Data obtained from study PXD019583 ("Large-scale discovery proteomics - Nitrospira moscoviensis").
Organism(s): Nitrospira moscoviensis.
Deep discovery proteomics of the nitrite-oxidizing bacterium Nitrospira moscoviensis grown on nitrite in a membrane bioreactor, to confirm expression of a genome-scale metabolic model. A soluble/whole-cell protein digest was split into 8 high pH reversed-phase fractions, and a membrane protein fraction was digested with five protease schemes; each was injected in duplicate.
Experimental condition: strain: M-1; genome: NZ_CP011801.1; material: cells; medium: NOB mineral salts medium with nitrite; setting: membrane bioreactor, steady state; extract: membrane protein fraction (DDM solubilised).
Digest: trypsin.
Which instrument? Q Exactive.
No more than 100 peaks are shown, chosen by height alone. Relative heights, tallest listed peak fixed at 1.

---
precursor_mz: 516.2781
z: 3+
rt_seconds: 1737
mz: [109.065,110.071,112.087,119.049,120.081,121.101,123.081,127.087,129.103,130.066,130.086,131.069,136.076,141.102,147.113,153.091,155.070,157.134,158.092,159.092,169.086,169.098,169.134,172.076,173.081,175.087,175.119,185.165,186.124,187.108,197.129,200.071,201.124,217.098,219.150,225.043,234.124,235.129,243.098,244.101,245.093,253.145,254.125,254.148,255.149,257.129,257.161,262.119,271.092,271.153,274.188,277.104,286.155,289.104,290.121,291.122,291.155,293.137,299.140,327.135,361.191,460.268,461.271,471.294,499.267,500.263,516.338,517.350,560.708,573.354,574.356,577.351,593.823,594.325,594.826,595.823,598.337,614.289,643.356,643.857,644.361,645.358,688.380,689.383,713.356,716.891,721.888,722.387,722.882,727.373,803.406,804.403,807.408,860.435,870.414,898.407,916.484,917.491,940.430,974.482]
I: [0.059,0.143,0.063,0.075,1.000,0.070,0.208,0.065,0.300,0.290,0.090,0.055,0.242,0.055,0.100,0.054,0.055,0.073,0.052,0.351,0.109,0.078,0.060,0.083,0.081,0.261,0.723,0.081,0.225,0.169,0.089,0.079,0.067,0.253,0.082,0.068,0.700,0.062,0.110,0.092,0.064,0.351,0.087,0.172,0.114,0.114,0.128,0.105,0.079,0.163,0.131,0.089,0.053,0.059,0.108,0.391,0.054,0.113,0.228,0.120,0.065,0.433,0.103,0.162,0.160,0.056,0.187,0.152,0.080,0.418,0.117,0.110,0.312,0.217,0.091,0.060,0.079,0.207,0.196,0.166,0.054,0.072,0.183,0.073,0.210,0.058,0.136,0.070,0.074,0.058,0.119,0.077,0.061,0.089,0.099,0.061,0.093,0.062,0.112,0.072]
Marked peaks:
immonium R-NH3	112.087
immonium F	120.081
y_1-NH3	158.092
immonium W	159.092
y_1	175.119
a_2	234.124
a_2 13C	235.129
b_2-NH3	245.093
y_2-NH3	257.161
b_2	262.119
y_2	274.188
b_3	361.191
y_3	460.268
y_3 13C	461.271
internal-NRID	499.267
y_4	573.354
y_4 13C	574.356
y_9++	593.823
y_9++ 13C	594.325
y_9++ 13C2	594.826
y_10++	643.356
y_10++ 13C	643.857
y_10++ 13C2	644.361
y_5	688.380
y_5 13C	689.383
y_11++	716.891
y_6	803.406
y_6 13C	804.403
y_7	916.484
y_7 13C	917.491
Sequence: NFVNRIDDIWVR 0.99
Mods: none; Molecular formula: C70H107N21O19; Explained intensity: 43%; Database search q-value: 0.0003; From protein: Putative Nitrite oxidoreductase, cytochrome c containing membrane subunit (NITMOv2_3640, A0A0K2GHE3)